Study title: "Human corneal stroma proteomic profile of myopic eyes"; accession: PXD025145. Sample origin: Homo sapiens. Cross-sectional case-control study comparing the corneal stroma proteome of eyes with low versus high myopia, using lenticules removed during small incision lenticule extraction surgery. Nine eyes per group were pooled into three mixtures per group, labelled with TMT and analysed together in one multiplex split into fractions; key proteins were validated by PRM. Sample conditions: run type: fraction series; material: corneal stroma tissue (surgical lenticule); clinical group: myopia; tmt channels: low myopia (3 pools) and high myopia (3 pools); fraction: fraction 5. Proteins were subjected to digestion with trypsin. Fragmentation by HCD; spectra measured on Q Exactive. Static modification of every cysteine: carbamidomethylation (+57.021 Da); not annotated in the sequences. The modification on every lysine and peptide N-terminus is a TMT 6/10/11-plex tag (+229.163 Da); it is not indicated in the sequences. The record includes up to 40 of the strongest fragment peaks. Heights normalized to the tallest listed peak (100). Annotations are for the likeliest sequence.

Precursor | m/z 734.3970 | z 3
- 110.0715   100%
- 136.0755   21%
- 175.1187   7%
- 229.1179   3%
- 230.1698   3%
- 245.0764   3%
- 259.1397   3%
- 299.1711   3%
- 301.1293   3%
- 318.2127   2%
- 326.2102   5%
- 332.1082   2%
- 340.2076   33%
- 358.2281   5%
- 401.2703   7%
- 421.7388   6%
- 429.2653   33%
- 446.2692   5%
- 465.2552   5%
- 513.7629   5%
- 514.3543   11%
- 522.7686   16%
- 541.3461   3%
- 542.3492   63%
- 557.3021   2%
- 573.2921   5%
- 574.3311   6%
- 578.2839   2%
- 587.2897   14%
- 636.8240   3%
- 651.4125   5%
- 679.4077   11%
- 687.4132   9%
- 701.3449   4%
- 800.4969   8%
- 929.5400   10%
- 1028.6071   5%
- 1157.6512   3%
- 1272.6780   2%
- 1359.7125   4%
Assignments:
mz,ion
175.1187,y1
446.2692,y4
574.3311,y5
687.4132,y6
800.4969,y7
929.5400,y8
1028.6071,y9
1157.6512,y10
1272.6780,y11
1359.7125,y12
358.2281,b2
429.2653,b3
542.3492,b4
679.4077,b5
340.2076,b5++
421.7388,b6++
465.2552,b7++
522.7686,b8++
587.2897,b9++
636.8240,b10++
701.3449,b11++
259.1397,y2-NH3
557.3021,y5-NH3
513.7629,b8-H2O++
578.2839,b9-H2O++
401.2703,a3
514.3543,a4
651.4125,a5
229.1179,int. EV
245.0764,int. DE
299.1711,int. IQG
301.1293,int. HY
332.1082,int. SDE
110.0715,immonium H
136.0755,immonium Y
230.1698,intact tag
Best candidate: AGALHYSDEVEIIQGLTR [near certain]
Elemental formula: C94[13C]4H158N25[15N]O31 | Calculated mass: 2200.1691 Da | Bond coverage: 14 of 17 | Protein match: Collagen alpha-1(VI) chain (COL6A1, P12109) | Protein positions: 88-105 | Species: Homo sapiens | Measured neutral mass: 2200.169 Da | Residues whose order the peaks leave open: A1-G2, G15-T17